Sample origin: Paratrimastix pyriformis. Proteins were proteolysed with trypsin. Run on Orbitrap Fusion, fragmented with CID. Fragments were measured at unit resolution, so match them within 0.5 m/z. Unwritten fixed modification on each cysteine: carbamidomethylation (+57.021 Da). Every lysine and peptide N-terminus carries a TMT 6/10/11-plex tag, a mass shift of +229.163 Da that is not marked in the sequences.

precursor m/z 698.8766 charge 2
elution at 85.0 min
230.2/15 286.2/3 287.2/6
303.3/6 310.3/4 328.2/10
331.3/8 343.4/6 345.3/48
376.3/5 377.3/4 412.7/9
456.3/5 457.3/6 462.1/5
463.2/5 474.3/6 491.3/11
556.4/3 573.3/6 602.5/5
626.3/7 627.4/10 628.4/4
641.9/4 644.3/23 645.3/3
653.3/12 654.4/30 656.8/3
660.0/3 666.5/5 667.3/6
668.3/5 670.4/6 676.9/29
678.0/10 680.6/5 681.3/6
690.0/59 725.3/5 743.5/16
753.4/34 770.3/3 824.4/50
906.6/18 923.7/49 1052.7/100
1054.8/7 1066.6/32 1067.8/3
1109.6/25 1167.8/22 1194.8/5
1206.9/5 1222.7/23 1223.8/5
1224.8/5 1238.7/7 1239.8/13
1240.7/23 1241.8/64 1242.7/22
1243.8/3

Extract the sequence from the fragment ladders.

A precursor at m/z 698.8766 with charge 2+ means a neutral mass of 1395.739 Da.

y series, read from the C-terminus, starting from water plus a proton (19.018):
y ion 345.3: +326.3 = a mass that would fit Y + Y
y ion 474.3: +129.0 = E
y ion 644.3: +170.0 = a gap that could be A + V, or G + L/I
y ion 743.5: +99.2 = V
y ion 906.6: +163.1 = Y
y ion 1066.6: +160.0 = C(+57.02)
Delta mass, final y ion to intact peptide (MH+): 330.1 = T with the terminal +229.16

b series, N-terminal residue first, counted from a proton (1.007):
b1 331.3: +330.3 = T with the terminal +229.16
b2 491.3: +160.0 = C(+57.02)
b3 654.4: +163.1 = Y
b4 753.4: +99.0 = V
b5 824.4: +71.0 = A
b6 923.7: +99.3 = V
b7 1052.7: +129.0 = E
b8 1109.6: +56.9 = G
b9 1222.7: +113.1 = L/I
What remains between the final b ion and the whole peptide (MH+, less water)? 156.0 = R

Calculated mass 1395.738 Da; matched peptide TCYVAVEGLR. These steps cannot tell L from I.

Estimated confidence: secure, 99%
Matched peaks:
- y3 +GLR, 345.3
- y4 +E, 474.3
- y6 +AV, 644.3
- y7 +V, 743.5
- y8 +Y, 906.6
- y9 +C, 1066.6
- b1 +T, 331.3
- b2 +C, 491.3
- b3 +Y, 654.4
- b4 +V, 753.4
- b5 +A, 824.4
- b6 +V, 923.7
- b7 +E, 1052.7
- b8 +G, 1109.6
- b9 +L, 1222.7
- y3-NH3, 328.2
- y4-H2O, 456.3
- y4-NH3, 457.3
- y5-NH3, 556.4
- y6-NH3, 627.4
- a1, 303.3
- a9, 1194.8
- precursor-H2O^2+, 690.0
- y6-NH3 M+1, 628.4
- y6 M+1, 645.3
- b9 M+1, 1223.8